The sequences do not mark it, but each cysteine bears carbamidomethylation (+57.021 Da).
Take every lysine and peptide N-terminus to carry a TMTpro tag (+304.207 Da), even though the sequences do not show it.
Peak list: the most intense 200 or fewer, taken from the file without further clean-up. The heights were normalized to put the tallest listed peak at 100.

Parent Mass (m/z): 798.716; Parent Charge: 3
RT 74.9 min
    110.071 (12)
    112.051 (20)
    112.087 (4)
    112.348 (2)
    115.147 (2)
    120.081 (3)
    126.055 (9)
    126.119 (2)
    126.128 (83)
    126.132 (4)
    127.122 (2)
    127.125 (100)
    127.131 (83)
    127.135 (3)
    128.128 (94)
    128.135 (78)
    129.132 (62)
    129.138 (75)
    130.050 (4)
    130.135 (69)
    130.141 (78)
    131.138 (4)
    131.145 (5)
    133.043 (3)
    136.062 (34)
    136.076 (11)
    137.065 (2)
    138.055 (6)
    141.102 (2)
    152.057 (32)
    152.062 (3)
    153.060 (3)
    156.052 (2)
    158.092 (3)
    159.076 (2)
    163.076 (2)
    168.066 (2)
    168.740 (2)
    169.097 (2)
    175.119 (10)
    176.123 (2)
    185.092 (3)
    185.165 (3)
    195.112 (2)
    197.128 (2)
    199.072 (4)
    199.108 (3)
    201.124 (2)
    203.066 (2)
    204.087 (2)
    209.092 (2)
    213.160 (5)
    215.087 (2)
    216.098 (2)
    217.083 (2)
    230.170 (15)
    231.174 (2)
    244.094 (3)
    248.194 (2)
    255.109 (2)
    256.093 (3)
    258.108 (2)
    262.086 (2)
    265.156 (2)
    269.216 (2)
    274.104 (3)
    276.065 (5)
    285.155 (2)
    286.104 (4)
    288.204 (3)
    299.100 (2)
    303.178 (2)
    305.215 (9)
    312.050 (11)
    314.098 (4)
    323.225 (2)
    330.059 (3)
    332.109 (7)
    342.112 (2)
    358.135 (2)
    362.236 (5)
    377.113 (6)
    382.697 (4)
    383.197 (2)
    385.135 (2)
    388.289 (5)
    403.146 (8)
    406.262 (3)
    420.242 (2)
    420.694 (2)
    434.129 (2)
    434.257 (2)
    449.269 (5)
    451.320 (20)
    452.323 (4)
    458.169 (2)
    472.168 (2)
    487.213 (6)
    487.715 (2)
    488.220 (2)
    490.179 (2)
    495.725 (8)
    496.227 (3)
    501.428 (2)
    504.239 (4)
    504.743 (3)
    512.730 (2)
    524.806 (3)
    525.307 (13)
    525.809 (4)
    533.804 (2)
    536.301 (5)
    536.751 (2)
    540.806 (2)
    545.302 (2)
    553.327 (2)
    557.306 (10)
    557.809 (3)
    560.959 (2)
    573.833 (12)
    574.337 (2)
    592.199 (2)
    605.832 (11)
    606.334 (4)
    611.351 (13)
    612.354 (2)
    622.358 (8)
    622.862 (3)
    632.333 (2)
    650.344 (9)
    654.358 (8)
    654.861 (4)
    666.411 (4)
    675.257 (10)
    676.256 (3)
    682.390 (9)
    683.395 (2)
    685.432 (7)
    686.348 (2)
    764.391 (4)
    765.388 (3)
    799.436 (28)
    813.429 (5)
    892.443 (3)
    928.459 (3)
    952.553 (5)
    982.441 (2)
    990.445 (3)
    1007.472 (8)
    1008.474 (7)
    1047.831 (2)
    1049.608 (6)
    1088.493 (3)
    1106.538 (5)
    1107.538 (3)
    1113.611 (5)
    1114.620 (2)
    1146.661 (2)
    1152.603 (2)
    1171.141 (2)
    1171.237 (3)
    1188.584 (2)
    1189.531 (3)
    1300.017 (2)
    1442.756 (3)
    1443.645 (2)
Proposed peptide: GSSNNQDVVTCDMACK
Reliability: 99%
Modifications: only the fixed ones
Molecular formula: C83[13C]14H162N24[15N]4O35S3
Monoisotopic mass: 2393.1271 Da
Share of listed intensity explained: 61%
From protein: Transmembrane protein 214 (TMEM214, Q6NUQ4)
Residues the ladder does not order: none
Peak labels: y1 = 451.320; y2 = 611.351; y3 = 682.390; y4 = 813.429; y5 = 928.459; y6 = 1088.493; y7 = 1189.531; b1 = 362.236; b2 = 449.269; b3 = 536.301; b4 = 650.344; b5 = 764.391; b6 = 892.443; b7 = 1007.472; b8 = 1106.538; b4-H2O = 632.333; b7-NH3 = 990.445; b9-NH3 = 1188.584; immonium C(cam) = 133.043; cleaved tag = 305.215; reporter = 126.119; reporter = 126.128; reporter = 126.132; reporter = 127.122; reporter = 127.125; reporter = 127.131; reporter = 127.135; reporter = 128.128; reporter = 128.135; reporter = 129.132; reporter = 129.138; reporter = 130.135; reporter = 130.141; reporter = 131.138; reporter = 131.145; y1 13C = 452.323; y2 13C = 612.354; y3 13C = 683.395; b5 13C = 765.388; b7 13C = 1008.474; b8 13C = 1107.538

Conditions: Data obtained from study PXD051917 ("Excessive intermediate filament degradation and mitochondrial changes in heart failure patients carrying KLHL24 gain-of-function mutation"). Organism: Homo sapiens. enzyme=trypsin. The fragmentation method was HCD, and the measurements were made on Orbitrap Exploris 480.